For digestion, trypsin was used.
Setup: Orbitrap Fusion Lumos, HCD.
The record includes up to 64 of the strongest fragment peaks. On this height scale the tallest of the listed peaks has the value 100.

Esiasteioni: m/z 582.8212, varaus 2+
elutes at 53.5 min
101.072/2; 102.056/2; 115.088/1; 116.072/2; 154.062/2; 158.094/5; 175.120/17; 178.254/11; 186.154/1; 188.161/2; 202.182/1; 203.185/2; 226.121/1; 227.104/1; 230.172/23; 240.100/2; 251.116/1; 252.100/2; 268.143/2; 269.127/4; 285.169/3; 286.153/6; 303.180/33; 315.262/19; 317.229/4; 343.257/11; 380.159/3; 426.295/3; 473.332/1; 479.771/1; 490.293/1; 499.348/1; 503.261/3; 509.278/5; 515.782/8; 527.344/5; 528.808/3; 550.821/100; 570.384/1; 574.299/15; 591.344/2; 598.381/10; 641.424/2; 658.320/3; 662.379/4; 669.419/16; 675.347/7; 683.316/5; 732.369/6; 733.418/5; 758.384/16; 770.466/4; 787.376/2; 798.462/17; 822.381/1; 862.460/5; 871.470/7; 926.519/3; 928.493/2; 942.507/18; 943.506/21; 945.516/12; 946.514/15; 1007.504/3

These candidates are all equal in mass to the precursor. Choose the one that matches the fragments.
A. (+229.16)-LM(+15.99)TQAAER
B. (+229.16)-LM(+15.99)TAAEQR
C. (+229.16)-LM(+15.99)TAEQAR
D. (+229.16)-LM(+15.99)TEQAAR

The peptide is (+229.16)-LM(+15.99)TAAEQR (B).

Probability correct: 99%
Ions assigned:
101.072	imm(Q)
102.056	imm(E)
158.094	y_1-NH3
175.120	y_1
230.172	whole tag
285.169	y_2-H2O
286.153	y_2-NH3
303.180	y_2
315.262	a_1
343.257	b_1
426.295	b_2-CH4SO
490.293	b_2
503.261	y_4
527.344	b_3-CH4SO
550.821	p-CH4SO++
574.299	y_5
591.344	b_3
598.381	b_4-CH4SO
658.320	y_6-NH3
662.379	b_4
669.419	b_5-CH4SO
675.347	y_6
733.418	b_5
758.384	y_7-CH4SO
798.462	b_6-CH4SO
822.381	y_7
862.460	b_6
926.519	b_7-CH4SO